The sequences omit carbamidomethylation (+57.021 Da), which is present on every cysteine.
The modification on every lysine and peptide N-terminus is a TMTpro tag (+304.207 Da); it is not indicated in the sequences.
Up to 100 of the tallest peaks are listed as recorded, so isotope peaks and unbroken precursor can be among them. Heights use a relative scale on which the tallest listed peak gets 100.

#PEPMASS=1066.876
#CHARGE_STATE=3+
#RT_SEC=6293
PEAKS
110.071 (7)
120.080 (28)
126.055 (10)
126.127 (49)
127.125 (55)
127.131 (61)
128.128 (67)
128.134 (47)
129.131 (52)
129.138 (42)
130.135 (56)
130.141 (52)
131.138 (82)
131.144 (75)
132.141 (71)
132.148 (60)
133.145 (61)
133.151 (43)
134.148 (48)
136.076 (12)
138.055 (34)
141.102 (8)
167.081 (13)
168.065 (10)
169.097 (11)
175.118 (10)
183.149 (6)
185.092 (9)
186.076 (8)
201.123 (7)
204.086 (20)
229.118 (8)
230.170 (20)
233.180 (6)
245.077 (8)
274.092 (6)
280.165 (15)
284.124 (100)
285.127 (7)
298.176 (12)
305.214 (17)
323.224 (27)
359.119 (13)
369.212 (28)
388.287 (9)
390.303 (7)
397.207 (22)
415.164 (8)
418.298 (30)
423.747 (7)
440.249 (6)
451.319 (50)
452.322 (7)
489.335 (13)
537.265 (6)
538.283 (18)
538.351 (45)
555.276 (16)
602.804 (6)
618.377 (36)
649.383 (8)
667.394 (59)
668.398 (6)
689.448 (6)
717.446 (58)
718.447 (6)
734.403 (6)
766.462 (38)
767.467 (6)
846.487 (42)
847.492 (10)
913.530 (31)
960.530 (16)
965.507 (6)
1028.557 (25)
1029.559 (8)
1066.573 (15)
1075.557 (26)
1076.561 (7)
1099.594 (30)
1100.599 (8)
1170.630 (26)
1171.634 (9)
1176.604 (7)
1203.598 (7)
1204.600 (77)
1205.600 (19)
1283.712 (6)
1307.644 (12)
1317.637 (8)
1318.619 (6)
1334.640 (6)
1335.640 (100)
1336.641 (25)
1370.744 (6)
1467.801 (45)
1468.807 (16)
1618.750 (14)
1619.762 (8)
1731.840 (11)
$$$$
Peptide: IAEVENDEMPADLPSLAADFVESK - 90%
Molecular formula: C128[13C]14H226N28[15N]4O48S
Bonds covered: 21 of 23
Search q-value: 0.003
Protein's organism: Homo sapiens
Observed mass: 3197.606 Da
Stretches of unproven order: P10-D12
What each peak is: b9+ = 1335.64 | int PAD = 284.12 | tag reporter = 131.14 | b8+ = 1204.60 | tag reporter = 131.14 | tag reporter = 132.14 | tag reporter = 128.13 | tag reporter = 133.15 | tag reporter = 127.13 | tag reporter = 132.15 | y3+ = 667.39 | b4+ = 717.45 | tag reporter = 130.14 | tag reporter = 127.13 | tag reporter = 129.13 | tag reporter = 130.14 | y1+ = 451.32 | tag reporter = 126.13 | tag reporter = 134.15 | tag reporter = 128.13 | y11+ = 1467.80 | y2+ = 538.35 | tag reporter = 133.15 | tag reporter = 129.14 | b5+ = 846.49 | y4+ = 766.46 | b3+ = 618.38 | y5+ = 913.53 | y7+ = 1099.59 | b1+ = 418.30 | int PSLA = 369.21 | F immonium = 120.08 | y8+ = 1170.63 | b7+ = 1075.56 | y6+ = 1028.56 | b9+ isotope = 1336.64 | int PADL = 397.21 | b8+ isotope = 1205.60 | tag ion = 305.21 | int PSLAAD = 555.28 | y11+ isotope = 1468.81 | b6+ = 960.53 | int LPS-H2O = 280.17 | b12+ = 1618.75 | int END = 359.12 | b2+ = 489.34 | int PS-H2O = 167.08 | a9+ = 1307.64 | int LPS = 298.18 | b13+ = 1731.84 | int PA = 169.10 | b5+ isotope = 847.49 | int PS = 185.09 | y8+ isotope = 1171.63 | int MPAD = 415.16 | b9-H2O+ = 1317.64 | b12+ isotope = 1619.76 | y3-H2O+ = 649.38 | int DE = 245.08 | y7+ isotope = 1100.60 | y6+ isotope = 1029.56 | int PA-CO = 141.10 | int EV = 229.12 | b7+ isotope = 1076.56 | int SL = 201.12 | int PAD isotope = 285.13 | a8+ = 1176.60 | y1+ isotope = 452.32 | a1+ = 390.30 | b4+ isotope = 718.45 | y3+ isotope = 668.40 | y10+ = 1370.74 | int PSLAA = 440.25 | y9+ = 1283.71 | y11++ = 734.40 | b9-NH3+ = 1318.62 | y4+ isotope = 767.47 | a4+ = 689.45

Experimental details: The sample was obtained from Homo sapiens. The enzyme used for digestion was trypsin. These are HCD spectra acquired on Orbitrap Exploris 480.